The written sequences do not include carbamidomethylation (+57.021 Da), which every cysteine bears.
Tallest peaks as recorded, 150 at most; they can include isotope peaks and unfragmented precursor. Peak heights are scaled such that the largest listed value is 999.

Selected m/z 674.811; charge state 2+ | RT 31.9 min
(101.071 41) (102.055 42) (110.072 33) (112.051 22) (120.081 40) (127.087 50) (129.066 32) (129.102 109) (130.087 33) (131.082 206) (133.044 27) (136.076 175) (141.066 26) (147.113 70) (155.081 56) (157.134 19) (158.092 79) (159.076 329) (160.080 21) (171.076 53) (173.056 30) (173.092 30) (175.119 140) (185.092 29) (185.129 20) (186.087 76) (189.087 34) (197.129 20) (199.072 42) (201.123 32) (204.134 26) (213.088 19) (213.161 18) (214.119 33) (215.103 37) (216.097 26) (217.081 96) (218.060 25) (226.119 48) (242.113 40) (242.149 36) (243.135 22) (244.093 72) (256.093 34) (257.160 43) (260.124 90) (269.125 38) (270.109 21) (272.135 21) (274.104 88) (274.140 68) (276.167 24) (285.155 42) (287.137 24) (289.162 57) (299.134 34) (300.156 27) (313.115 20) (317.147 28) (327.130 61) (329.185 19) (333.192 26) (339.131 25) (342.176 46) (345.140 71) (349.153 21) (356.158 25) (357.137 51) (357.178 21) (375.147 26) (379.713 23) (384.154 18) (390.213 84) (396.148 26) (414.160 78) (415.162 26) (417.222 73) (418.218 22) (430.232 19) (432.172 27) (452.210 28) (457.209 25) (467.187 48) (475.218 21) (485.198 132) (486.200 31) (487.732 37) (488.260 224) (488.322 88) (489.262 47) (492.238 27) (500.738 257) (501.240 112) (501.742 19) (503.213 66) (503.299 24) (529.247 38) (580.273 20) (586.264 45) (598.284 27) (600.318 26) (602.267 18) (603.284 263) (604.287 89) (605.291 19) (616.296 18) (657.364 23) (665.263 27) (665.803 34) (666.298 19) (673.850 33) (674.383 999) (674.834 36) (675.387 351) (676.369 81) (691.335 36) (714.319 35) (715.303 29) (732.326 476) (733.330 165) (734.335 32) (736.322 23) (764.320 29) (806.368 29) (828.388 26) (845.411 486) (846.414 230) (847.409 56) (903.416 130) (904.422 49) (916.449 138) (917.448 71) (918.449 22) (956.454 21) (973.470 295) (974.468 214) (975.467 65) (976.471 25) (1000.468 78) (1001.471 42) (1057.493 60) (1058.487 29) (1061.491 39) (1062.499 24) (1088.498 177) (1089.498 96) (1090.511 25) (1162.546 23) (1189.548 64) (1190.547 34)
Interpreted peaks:
y1 +R 175.119
y2 +T 276.167
y4 +SE 492.238
y6 +AQ 691.335
y7 +D 806.368
y8 +P 903.416
y8++ 452.210
y9 +P 1000.468
y9++ 500.738
y10 +G 1057.493
y10++ 529.247
b2 +AG 129.066
b4 +YG 349.153
y1-NH3 158.092
y4-NH3 475.218
y11-NH3++ 602.267
a2 101.071
parent-H2O++ 665.803
AQS-H2O internal 269.125
AQS internal 287.137
QSE-H2O internal 327.130
QSE internal 345.140
imm. E 102.055
imm. Y 136.076
y9++ iso1 501.240
y9++ iso2 501.742
parent-H2O++ iso1 666.298
y8 iso1 904.422
y9 iso1 1001.471
y10 iso1 1058.487
Best hit: AGYGPPDAQSETR
How sure: confident
Mods: none; Calculated monoisotopic mass: 1347.6055 Da; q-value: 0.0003; From protein: Transducin (GL50803_0014641, A8BMY9); Organism: Giardia intestinalis; Residues the ladder does not order: A1-G2, A8-Q9, S10-E11
Probably co-isolated: SATDGALEDAQNR [z=2] - b2 159.076, b3 260.124, y2 289.162, y3 417.222, b5 432.172, y4 488.260, b6 503.213, y5 603.284, b7 616.296, y6 732.326, y7 845.411, y8 916.449, y9 973.470, y10 1088.498, y11 1189.548

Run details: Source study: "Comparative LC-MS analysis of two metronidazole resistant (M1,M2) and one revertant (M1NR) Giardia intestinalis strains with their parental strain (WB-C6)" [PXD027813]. Organism: Giardia lamblia ATCC 50803. Sample details: material: trophozoite cells; medium: TYI-S-33; strain: WB-C6; genotype: parental, metronidazole sensitive. Cleavage enzyme: trypsin. The fragmentation method was HCD, and the measurements were made on Q Exactive Plus.